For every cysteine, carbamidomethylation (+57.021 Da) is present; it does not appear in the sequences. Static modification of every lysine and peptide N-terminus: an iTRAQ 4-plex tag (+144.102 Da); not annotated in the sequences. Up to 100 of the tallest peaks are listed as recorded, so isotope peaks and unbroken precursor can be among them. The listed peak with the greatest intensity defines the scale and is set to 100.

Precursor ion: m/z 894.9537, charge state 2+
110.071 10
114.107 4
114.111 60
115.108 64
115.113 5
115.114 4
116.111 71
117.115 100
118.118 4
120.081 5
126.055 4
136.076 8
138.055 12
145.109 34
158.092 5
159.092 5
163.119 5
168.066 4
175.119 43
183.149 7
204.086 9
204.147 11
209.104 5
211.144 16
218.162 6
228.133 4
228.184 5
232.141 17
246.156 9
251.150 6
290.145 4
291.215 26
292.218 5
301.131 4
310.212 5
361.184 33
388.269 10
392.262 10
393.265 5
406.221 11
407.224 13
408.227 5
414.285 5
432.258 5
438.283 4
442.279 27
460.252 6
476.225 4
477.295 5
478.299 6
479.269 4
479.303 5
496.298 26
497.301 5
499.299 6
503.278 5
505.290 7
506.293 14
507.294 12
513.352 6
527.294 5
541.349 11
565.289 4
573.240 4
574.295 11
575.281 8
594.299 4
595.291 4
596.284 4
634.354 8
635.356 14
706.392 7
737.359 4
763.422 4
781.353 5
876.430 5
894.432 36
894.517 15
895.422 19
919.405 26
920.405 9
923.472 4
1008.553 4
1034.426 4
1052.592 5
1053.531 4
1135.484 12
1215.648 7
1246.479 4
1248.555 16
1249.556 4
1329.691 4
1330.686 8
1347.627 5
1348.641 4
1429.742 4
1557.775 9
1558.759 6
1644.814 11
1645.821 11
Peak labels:
- 175.119: y1 +R
- 290.145: y2 +D
- 476.225: y3 +W
- 919.405: y7
- 1034.426: y8 +D
- 1135.484: y9 +T
- 1248.555: y10 +L
- 1347.627: y11 +V
- 1557.775: y13 +PL
- 232.141: b1 +S
- 442.279: b3 +PL
- 541.349: b4 +V
- 158.092: y1-NH3
- 573.240: y4-NH3
- 204.147: a1
- 414.285: a3
- 513.352: a4
- 310.212: int PLV
- 159.092: imm W
- 145.109: cleaved tag
- 114.107: reporter ion
- 114.111: reporter ion
- 115.108: reporter ion
- 115.113: reporter ion
- 115.114: reporter ion
- 116.111: reporter ion
- 117.115: reporter ion
- 118.118: reporter ion+i
- 920.405: y7+i
- 1249.556: y10+i
- 1348.641: y11+i
Peptide matches:
* SPLVLTDNSQNWDR, 99%
Modifications: only the fixed ones
Calculated mass: 1787.8924 Da
Cleavages seen: 9 of 13
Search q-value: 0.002
Protein match: Ciliary microtubule inner protein 2C (Cimip2c, Q9DAS2)
Species: Mus musculus
Stretches of unproven order: P2-L3, N8-N11

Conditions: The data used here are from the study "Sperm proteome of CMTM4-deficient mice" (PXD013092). The biological source of the sample is Mus musculus. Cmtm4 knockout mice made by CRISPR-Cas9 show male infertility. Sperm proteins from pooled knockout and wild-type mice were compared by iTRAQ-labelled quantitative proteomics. The sample: material: sperm; itraq mix: Cmtm4 knockout and wild type. The digestion used trypsin. Spectra were acquired on Q Exactive.